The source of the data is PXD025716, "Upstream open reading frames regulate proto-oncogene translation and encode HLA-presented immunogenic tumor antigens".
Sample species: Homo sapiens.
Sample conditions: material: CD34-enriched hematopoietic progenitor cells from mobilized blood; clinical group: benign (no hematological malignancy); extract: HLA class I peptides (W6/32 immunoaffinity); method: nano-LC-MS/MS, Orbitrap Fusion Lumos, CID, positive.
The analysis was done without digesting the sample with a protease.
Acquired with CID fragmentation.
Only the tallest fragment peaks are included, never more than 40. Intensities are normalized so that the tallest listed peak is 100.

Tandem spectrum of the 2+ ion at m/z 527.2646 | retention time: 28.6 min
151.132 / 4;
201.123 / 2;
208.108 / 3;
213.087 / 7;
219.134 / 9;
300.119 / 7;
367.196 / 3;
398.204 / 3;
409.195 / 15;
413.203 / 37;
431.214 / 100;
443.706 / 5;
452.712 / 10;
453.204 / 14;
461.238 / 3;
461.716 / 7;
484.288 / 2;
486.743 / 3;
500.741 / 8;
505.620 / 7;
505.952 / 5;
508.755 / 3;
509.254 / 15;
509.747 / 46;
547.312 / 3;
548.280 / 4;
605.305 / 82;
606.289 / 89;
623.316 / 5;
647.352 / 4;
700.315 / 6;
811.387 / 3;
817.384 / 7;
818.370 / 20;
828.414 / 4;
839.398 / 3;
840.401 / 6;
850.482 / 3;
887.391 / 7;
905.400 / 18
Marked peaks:
y2	219.134
y4	431.214
y7	700.315
y8	828.414
b6	623.316
b9++	461.716
y2-H2O	201.123
y4-H2O	413.203
y8-NH3	811.387
b2-H2O	208.108
b6-H2O	605.305
b6-NH3	606.289
b8-H2O	817.384
b8-NH3	818.370
b8-H2O++	409.195
b9-NH3	905.400
b9-H2O++	452.712
b9-NH3++	453.204
internal PD	213.087
internal PDS	300.119
internal KGPD	398.204
Sequence: QPKGPDPDSL
Match probability: 99%
Could also be: none close
Theoretical neutral mass: 1052.5138 Da; Error: +0.8 ppm; Bond coverage: 5 of 9; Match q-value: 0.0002; Protein: DISP complex protein LRCH3 (LRCH3, Q96II8)